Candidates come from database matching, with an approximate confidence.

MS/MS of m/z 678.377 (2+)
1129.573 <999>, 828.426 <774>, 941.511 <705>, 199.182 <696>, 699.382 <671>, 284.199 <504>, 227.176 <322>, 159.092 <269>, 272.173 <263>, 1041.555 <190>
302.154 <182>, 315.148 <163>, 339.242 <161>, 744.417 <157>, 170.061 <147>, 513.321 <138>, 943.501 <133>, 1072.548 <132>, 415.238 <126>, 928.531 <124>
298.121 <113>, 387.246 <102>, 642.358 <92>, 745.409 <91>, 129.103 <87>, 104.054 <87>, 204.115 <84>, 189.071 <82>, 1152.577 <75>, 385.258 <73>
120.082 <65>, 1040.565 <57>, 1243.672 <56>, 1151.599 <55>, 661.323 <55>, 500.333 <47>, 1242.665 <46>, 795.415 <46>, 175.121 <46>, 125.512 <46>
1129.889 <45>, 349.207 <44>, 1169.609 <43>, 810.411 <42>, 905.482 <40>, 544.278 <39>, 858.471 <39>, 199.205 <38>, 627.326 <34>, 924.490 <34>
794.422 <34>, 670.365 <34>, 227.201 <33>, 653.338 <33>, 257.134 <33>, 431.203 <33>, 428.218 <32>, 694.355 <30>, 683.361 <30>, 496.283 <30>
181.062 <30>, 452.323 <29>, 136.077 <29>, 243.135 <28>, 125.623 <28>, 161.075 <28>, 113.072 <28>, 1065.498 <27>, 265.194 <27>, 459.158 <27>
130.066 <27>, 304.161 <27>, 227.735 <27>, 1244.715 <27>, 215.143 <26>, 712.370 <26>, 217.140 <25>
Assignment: LLGMLEGEQLPR, probability 0.99
Modifications: none | Formula: C59H102N16O18S | Theoretical neutral mass: 1354.7279 Da | Explained intensity: 66% | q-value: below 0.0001 | Protein match: Hydrogenase expression/formation protein HypE (hypE, A0A4P6HN90) | Location: 320-331 | Observed mass: 1354.739 Da
Fragment assignments: {"y10": 1129.57, "y7": 828.43, "y8": 941.51, "a2": 199.18, "y6": 699.38, "b3": 284.20, "b2": 227.18, "y2": 272.17, "int. LGM": 302.15, "y4": 513.32, "y9": 1072.55, "b4": 415.24, "a4": 387.25, "y5": 642.36, "Imm-M": 104.05, "int. GM": 189.07, "y3": 385.26, "y11 M+1": 1243.67, "y11": 1242.67, "y1": 175.12, "y7-18": 810.41, "y8-17": 924.49, "int. GEQL": 428.22, "int. LE": 243.14, "int. GM-28": 161.08}

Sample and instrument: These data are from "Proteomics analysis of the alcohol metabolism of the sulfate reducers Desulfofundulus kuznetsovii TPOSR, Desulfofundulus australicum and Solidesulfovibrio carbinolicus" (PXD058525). Recorded for this sample: material: cells; genotype: wild type; treatment: electron donor: ethanol; dose: 20 mM; medium: sulfate basal medium with cobalt and vitamin B12; time: mid-exponential phase. Digestion of the proteins employed trypsin. MS2 spectra: HCD, acquired on Orbitrap Exploris 480.